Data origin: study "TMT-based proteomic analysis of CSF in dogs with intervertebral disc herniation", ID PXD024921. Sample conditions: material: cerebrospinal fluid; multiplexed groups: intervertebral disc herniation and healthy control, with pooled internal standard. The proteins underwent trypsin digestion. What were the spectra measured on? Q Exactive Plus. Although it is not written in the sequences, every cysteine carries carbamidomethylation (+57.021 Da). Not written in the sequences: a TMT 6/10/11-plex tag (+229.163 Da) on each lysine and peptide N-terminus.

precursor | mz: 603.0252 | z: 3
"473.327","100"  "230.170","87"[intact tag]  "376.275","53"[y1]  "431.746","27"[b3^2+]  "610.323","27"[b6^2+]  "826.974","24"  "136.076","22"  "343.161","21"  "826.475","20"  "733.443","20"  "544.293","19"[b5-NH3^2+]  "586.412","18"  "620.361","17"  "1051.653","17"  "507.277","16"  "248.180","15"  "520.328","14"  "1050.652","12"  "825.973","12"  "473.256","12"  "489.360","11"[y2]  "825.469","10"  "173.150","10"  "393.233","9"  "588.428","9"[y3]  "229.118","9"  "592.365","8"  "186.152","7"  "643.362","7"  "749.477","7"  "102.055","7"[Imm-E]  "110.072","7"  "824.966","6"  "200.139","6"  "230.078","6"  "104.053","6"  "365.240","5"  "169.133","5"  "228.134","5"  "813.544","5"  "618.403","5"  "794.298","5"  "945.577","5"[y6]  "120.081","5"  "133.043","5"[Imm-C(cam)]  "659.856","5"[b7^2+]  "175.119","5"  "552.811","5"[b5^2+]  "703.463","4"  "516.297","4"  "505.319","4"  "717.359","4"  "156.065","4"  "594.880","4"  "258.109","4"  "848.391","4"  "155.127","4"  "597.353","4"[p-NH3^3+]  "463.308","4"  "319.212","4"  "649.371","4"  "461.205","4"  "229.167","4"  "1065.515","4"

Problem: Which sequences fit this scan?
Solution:
1) CKDLEDVLK (99%)

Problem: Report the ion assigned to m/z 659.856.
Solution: It is b7^2+ at m/z 659.856: the first 7 residues (CKDLEDV), charge 2+.